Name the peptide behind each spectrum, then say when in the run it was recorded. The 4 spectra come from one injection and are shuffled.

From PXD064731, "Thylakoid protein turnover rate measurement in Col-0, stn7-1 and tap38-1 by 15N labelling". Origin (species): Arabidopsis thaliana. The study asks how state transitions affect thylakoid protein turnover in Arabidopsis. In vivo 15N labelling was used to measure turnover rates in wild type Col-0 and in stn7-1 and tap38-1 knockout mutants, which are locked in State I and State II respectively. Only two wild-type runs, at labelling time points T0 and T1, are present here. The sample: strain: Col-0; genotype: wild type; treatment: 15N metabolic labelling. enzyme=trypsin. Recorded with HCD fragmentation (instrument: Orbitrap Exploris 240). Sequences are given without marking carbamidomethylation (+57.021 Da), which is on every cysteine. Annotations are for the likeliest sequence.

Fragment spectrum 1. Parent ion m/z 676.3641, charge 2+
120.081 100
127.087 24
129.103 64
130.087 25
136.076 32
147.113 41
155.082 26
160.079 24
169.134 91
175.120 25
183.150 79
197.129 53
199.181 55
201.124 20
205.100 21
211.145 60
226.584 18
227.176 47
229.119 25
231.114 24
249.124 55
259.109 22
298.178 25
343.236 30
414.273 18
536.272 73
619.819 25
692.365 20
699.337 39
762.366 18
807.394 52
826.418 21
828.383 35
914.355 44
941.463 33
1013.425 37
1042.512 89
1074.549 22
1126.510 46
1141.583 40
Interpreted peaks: y(1) (147.113) | y(4) (536.272) | y(5) (699.337) | y(6) (828.383) | y(7) (941.463) | y(8) (1042.512) | y(9) (1141.583) | y(10)(2+) (619.819) | b(2) (211.145) | y(1)-H2O (129.103) | y(1)-NH3 (130.087) | a(2) (183.150) | PVT internal (298.178) | immonium Y (136.076)
Leading candidate: LPVTIQ(+0.98)YPYEK
Certainty: 0.99
Recorded at 45.7 min

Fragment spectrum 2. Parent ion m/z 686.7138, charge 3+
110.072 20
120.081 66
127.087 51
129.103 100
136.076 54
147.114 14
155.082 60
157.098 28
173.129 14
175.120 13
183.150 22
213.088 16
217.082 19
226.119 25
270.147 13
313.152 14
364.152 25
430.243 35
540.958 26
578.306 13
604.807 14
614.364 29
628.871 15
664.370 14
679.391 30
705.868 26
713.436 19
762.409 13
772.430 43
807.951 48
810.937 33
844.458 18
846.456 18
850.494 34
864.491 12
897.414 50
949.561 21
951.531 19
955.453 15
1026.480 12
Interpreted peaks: y(1) (175.120) | y(4) (430.243) | y(6) (614.364) | y(7) (713.436) | y(8) (850.494) | y(9) (949.561) | y(12)(2+) (628.871) | y(13)(2+) (679.391) | y(14)(2+) (772.430) | y(15)(2+) (807.951) | y(16)(2+) (864.491) | y(18)(2+) (951.531) | b(2) (157.098) | b(3)-H2O (226.119) | b(4)-H2O (313.152) | a(2) (129.103) | immonium H (110.072)
Leading candidate: GVSSLAWTGHLVHVAIPASR
Certainty: 0.99
Recorded at 48.8 min

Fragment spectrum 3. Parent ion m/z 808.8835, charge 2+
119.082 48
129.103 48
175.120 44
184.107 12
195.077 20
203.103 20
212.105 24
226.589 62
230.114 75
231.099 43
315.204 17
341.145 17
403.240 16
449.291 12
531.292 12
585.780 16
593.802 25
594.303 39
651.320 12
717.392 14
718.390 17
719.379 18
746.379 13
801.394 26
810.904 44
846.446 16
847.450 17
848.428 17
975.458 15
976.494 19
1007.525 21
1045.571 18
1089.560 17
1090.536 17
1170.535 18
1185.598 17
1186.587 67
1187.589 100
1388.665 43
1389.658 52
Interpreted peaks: y(1) (175.120) | y(4) (531.292) | y(6) (717.392) | y(7) (846.446) | y(8) (975.458) | y(10) (1186.587) | b(2) (230.114) | b(2)-H2O (212.105) | PNE internal (341.145)
Leading candidate: TQSNPNEQ(+0.98)SVELNR
Certainty: 0.90
Recorded at 20.9 min

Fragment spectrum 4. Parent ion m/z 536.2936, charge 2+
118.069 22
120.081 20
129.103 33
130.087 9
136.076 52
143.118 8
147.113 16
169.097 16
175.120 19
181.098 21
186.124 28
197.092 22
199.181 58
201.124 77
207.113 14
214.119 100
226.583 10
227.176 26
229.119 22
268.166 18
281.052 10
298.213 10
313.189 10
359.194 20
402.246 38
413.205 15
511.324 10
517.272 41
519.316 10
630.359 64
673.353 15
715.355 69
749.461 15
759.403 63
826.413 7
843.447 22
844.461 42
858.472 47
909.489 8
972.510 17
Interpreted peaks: y(1) (175.120) | y(3) (402.246) | y(4) (517.272) | y(5) (630.359) | y(6) (759.403) | y(7) (858.472) | y(8) (972.510) | b(2) (214.119) | b(3) (313.189) | b(2)-NH3 (197.092) | a(2) (186.124)
Leading candidate: VNVELN(+0.98)NIR
Certainty: 0.98
Recorded at 30.7 min